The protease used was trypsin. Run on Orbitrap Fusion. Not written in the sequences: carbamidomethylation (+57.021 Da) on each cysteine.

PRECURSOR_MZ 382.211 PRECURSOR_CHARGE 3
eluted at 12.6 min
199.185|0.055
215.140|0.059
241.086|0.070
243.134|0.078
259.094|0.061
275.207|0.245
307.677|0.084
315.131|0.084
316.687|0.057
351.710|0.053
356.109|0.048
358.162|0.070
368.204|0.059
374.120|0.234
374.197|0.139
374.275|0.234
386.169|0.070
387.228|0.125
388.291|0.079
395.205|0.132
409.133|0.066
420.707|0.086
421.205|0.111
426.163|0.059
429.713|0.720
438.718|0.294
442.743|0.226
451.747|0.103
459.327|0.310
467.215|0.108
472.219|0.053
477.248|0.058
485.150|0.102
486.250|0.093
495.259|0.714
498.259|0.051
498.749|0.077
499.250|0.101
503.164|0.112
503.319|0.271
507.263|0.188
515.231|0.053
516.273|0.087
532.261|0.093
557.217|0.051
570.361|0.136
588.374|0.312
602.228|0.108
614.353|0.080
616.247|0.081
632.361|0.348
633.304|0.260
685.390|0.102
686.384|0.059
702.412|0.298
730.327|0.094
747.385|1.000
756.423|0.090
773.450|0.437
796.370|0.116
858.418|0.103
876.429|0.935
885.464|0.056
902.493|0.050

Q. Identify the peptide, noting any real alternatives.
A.
- IEEANEALKK (0.99)

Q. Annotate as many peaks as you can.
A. {"y7": 773.450, "y5": 588.374, "y4": 459.327, "y6": 702.412, "y2": 275.207, "y8-H2O(2+)": 442.743, "y9-H2O(2+)": 507.263, "y5-H2O": 570.361, "y7(2+)": 387.228, "y8(2+)": 451.747, "y6-NH3": 685.390, "y7-NH3": 756.423, "y9(2+)": 516.273, "int. EAN": 315.131, "y3": 388.291, "b2": 243.134, "int. ANEA": 386.169, "a2": 215.140, "y8-NH3": 885.464, "y6(2+)": 351.710, "y8": 902.493}

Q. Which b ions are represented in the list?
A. b2.